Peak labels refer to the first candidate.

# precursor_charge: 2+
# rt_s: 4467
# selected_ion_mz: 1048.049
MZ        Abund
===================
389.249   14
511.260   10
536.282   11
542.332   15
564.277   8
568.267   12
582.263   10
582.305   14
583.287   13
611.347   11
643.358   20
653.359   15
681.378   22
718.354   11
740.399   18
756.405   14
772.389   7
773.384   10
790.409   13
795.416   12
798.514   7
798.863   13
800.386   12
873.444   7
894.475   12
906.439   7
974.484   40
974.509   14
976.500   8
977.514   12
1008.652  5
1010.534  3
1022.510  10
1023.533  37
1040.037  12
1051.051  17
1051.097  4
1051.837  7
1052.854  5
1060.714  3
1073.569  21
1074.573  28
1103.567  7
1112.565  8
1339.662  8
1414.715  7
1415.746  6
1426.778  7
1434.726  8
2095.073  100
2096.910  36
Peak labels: [(643.358, "y6"), (772.389, "y7"), (873.444, "y8"), (974.484, "y9"), (1073.569, "y10"), (1414.715, "y13"), (511.260, "b4"), (582.305, "b5"), (681.378, "b6"), (795.416, "b7"), (564.277, "b5-H2O"), (1103.567, "b10-H2O"), (1434.726, "b13-H2O"), (1074.573, "y10 M+1")]
Peptide: SYLFAVNNIVTTEPVSNAR, probability 0.90
Formula: C93H147N25O30
Calculated mass: 2094.0746 Da
Matched intensity: 29%
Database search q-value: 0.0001
Observed mass: 2094.083 Da
Residues the ladder does not order: S1-F4, N8-I9, P14-R19

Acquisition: The sample comes from Flavobacterium johnsoniae. Outer membrane or OMV proteins digested by FASP with trypsin; nanoLC (C18 Aurora 25 cm, 60 min gradient) on timsTOF Pro with DDA-PASEF. Recorded for this sample: medium: CYE medium. Protease: trypsin. Measured on timsTOF Pro.